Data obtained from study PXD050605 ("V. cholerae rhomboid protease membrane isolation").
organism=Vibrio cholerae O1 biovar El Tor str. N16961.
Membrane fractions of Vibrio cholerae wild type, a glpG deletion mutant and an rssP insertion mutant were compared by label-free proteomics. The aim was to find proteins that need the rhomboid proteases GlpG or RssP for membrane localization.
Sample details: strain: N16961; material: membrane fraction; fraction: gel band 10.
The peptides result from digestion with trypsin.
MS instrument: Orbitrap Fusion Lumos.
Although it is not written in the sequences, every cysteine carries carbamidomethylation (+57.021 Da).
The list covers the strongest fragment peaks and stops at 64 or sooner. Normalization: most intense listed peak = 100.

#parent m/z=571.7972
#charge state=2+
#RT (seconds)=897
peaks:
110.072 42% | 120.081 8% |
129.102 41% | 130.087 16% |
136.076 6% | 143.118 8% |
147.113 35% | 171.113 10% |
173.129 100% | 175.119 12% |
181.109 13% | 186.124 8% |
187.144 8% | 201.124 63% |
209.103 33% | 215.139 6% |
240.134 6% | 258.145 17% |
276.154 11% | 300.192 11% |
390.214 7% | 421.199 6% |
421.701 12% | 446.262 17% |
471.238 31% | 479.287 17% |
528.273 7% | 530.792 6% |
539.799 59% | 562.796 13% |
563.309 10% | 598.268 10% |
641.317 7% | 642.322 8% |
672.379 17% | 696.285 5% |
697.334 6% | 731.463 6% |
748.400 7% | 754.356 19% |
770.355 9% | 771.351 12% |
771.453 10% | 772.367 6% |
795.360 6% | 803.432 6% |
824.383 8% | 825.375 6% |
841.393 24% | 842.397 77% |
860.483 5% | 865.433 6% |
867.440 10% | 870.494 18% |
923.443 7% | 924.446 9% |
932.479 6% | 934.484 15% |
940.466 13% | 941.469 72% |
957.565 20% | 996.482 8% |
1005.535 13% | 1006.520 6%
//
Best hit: HAEM[Oxidation]LVGLEK
Match confidence: very high
Other possibilities: none close
PTMs: oxidation on M4; Chemical formula: C49H83N13O16S; Calculated monoisotopic mass: 1141.5801 Da; Backbone bonds with an ion: 7 of 9; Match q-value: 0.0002; From protein: RfbG protein (VC_0245, Q9KVA4); Location: 52-61; Organism: Vibrio cholerae; Order taken from the database: E3-L5
Matched peaks: {"110.072": "imm(H)", "129.102": "y1-H2O+", "130.087": "y1-NH3+", "147.113": "y1+", "181.109": "a2+", "209.103": "b2+", "258.145": "y2-H2O+", "276.154": "y2+", "446.262": "y4+", "539.799": "p-CH4SO++", "562.796": "p-H2O++", "598.268": "b5+", "697.334": "b6+", "754.356": "b7+", "867.440": "b8+", "870.494": "y8-CH4SO+", "932.479": "b9-CH4SO+", "934.484": "y8+", "996.482": "b9+", "1005.535": "y9+"}
Likely co-fragmented peptide: SLVAENHGWK [z=2] - b2+ 201.124, b3+ 300.192, y3+ 390.214, y5+ 641.317, y6+ 770.355, y7+ 841.393, y8+ 940.466